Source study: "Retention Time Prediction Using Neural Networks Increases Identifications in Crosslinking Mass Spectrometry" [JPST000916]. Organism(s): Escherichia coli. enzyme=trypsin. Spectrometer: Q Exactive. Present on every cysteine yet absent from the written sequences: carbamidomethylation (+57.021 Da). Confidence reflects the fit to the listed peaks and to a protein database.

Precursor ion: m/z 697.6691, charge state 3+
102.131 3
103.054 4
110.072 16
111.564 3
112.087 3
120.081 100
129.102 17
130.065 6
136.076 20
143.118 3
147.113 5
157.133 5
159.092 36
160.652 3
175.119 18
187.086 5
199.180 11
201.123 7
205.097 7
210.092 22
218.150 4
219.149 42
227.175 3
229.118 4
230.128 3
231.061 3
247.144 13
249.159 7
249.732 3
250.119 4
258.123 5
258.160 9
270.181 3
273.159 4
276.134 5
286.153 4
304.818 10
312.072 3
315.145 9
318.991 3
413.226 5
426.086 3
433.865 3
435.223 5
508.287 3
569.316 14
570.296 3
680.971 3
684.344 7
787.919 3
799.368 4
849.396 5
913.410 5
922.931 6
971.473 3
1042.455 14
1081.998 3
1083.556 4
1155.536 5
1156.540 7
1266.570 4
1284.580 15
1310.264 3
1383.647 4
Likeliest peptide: VFFGAWVEIENDDGVTHR [near certain, 99%]
Theoretical neutral mass: 2089.9858 Da; Explained intensity: 67%; Cleavages seen: 12 of 17; Protein: Transcription elongation factor GreB (greB, P64274); Measured neutral mass: 2089.985 Da
Peaks accounted for: imm H (110.072), imm R-NH3 (112.087), imm F (120.081), imm W (159.092), y1 (175.119), internal-VT (201.123), internal-FG (205.097), a2 (219.149), internal-VE (229.118), internal-AW-CO (230.128), internal-DD (231.061), b2 (247.144), internal-AW (258.123), internal-WV-CO (258.160), internal-FGA (276.134), internal-WV (286.153), internal-GAW (315.145), y3 (413.226), y5 (569.316), y6 (684.344), y7 (799.368), y15++ (849.396), y8 (913.410), y16++ (922.931), y9 (1042.455), y10 (1155.536), y10 isotope (1156.540), y11-H2O (1266.570), y11 (1284.580), y12 (1383.647)